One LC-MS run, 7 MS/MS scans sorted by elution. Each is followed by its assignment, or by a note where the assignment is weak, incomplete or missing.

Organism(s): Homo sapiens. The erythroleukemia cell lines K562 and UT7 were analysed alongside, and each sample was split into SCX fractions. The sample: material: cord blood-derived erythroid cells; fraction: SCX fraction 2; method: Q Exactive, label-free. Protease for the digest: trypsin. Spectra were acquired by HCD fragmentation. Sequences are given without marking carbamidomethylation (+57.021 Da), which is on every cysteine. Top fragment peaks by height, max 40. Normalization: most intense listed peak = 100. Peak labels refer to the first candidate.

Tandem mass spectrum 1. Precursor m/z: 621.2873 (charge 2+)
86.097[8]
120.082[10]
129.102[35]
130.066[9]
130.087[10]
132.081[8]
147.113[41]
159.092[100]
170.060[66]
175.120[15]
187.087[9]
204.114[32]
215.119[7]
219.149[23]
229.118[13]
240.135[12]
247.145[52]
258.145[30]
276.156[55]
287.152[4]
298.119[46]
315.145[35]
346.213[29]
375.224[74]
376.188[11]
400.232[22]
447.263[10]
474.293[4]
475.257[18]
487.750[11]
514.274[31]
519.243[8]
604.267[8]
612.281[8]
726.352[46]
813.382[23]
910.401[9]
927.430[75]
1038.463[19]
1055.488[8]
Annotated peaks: 175.12 (y_1), 400.23 (y_3), 514.27 (y_4), 726.35 (y_6), 813.38 (y_7), 927.43 (y_8), 1055.49 (y_9), 315.15 (b_2), 910.40 (y_8-NH3), 1038.46 (y_9-NH3), 519.24 (y_9-H2O²⁺), 298.12 (b_2-NH3), 287.15 (a_2), 612.28 (prec-H2O²⁺), 159.09 (Imm-W)
Candidate sequences:
1. WQNSPDNPQR | high

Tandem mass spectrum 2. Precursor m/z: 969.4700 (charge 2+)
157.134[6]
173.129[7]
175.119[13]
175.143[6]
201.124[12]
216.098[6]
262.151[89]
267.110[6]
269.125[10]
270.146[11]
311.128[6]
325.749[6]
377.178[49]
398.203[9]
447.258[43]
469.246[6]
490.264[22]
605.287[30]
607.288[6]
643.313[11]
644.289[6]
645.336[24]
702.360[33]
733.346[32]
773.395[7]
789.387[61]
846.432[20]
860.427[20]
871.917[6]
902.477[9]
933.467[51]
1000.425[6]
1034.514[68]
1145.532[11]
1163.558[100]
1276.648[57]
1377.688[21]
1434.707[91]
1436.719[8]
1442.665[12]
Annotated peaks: 175.12 (y_1), 262.15 (y_2), 377.18 (y_3), 490.26 (y_4), 605.29 (y_5), 733.35 (y_6), 846.43 (y_7), 933.47 (y_8), 1034.51 (y_9), 1163.56 (y_10), 1276.65 (y_11), 1377.69 (y_12), 1434.71 (y_13), 201.12 (b_2), 1145.53 (y_10-H2O), 270.15 (b_3-H2O), 644.29 (b_7-H2O), 173.13 (a_2)
Candidate sequences:
1. LSSSQ(deam)GTIETSLQDIDSR | medium
2. LSSSQGTIETSLQDIDSR as its M+1 isotope | very low

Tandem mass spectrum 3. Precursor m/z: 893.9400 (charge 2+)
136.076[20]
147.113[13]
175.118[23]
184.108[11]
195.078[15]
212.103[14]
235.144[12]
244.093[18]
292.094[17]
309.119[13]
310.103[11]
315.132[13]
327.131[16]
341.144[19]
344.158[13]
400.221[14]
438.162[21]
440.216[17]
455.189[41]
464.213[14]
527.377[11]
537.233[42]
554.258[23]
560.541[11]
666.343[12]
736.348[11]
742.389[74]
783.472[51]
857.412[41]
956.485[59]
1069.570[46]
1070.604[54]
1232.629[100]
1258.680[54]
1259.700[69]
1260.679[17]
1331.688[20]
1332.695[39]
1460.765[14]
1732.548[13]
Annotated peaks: 175.12 (y_1), 742.39 (y_6), 857.41 (y_7), 956.49 (y_8), 1069.57 (y_9), 1232.63 (y_10), 1331.69 (y_11), 212.10 (b_2), 327.13 (b_3), 455.19 (b_4), 554.26 (b_5), 195.08 (b_2-NH3), 309.12 (b_3-H2O), 310.10 (b_3-NH3), 438.16 (b_4-NH3), 537.23 (b_5-NH3), 184.11 (a_2), 244.09 (internal DQ), 341.14 (internal PDQ), 440.22 (internal PDQV), 136.08 (Imm-Y), 1332.70 (y_11 iso1)
Candidate sequences:
1. NPDQVYLVDYGLAYR as its M+1 isotope | fairly high

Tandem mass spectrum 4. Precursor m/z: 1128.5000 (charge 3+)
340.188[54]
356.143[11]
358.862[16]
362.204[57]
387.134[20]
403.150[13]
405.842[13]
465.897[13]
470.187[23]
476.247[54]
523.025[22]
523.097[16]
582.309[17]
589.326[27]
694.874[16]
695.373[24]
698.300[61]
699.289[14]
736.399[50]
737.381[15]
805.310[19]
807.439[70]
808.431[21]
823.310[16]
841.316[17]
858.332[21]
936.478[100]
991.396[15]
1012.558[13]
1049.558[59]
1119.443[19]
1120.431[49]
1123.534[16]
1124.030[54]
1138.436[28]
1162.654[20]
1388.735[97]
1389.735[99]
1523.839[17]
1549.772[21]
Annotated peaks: 362.20 (y_3), 476.25 (y_4), 589.33 (y_5), 736.40 (y_6), 807.44 (y_7), 936.48 (y_8), 1049.56 (y_9), 1162.65 (y_10), 1388.74 (y_12), 694.87 (y_12²⁺), 1123.53 (y_19²⁺), 823.31 (b_8), 1138.44 (b_10), 1120.43 (b_10-H2O), 340.19 (internal PEL), 356.14 (internal EPE), 387.13 (internal CPE), 470.19 (internal PEEN), 582.31 (internal PELIE), 698.30 (internal PEENLD), 695.37 (y_12²⁺ iso1), 1389.74 (y_12 iso1)
Candidate sequences:
1. GFTDADN(deam)TWEPEENLDCPELIEAFLNSQK | fairly high

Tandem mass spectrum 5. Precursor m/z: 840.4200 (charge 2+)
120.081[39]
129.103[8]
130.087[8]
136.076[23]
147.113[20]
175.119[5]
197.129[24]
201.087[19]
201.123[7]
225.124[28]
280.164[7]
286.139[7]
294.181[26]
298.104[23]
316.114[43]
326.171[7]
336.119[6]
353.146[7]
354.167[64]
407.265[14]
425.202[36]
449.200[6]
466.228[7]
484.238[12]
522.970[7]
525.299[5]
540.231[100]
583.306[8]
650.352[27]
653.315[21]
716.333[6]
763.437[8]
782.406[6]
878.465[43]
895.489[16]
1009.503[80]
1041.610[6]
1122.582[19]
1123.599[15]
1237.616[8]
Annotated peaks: 147.11 (y_1), 294.18 (y_2), 407.27 (y_3), 650.35 (y_5), 763.44 (y_6), 878.47 (y_7), 1009.50 (y_8), 1122.58 (y_9), 1237.62 (y_10), 129.10 (y_1-H2O), 130.09 (y_1-NH3), 225.12 (b_2-NH3), 354.17 (b_3-NH3), 425.20 (b_4-NH3), 540.23 (b_5-NH3), 653.32 (b_6-NH3), 201.09 (internal EA), 298.10 (internal EAD-H2O), 316.11 (internal EAD), 120.08 (Imm-F)
Candidate sequences:
1. QLEADIMDINEIFK as its M+1 isotope | low
2. Q(deam)LEADIMDINEIFK | low

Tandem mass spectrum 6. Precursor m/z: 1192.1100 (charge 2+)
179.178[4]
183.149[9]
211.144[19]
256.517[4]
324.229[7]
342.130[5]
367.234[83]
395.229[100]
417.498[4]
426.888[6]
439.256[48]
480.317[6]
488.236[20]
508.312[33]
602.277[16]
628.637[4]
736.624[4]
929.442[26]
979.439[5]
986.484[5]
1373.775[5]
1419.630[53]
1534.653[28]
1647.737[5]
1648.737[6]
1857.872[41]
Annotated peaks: 488.24 (y_4), 602.28 (y_5), 979.44 (y_8), 1419.63 (y_12), 1534.65 (y_13), 1647.74 (y_14), 1857.87 (y_16), 929.44 (y_16²⁺), 395.23 (b_4-NH3), 508.31 (b_5-NH3), 183.15 (internal IP-CO), 211.14 (internal IP), 324.23 (internal IIP), 342.13 (internal DPE), 439.26 (internal PLLD), 1648.74 (y_14 iso1)
Candidate sequences:
1. QLGIIPLLDPEDVFTENPDEK as its M+1 isotope | fairly high

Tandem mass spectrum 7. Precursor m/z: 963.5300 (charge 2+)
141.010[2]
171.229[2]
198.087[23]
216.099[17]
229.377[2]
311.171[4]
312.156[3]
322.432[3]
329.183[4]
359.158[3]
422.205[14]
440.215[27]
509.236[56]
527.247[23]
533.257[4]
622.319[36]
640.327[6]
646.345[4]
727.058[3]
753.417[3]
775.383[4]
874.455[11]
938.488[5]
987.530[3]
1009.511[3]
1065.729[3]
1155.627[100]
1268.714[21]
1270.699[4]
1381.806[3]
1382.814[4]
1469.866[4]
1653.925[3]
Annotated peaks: 533.26 (y_5), 646.35 (y_6), 775.38 (y_7), 874.46 (y_8), 987.53 (y_9), 1155.63 (y_11), 1268.71 (y_12), 1381.81 (y_13), 329.18 (b_3), 311.17 (b_3-H2O), 312.16 (b_3-NH3), 440.22 (b_4-NH3), 527.25 (b_5-NH3), 640.33 (b_6-NH3), 753.42 (b_7-NH3), 198.09 (internal SQ-H2O), 216.10 (internal SQ), 1382.81 (y_13 iso1)
Candidate sequences:
1. QLSQSLLPAIVELAEDAK as its M+1 isotope | medium
2. QLSQ(deam)SLLPAIVELAEDAK | very low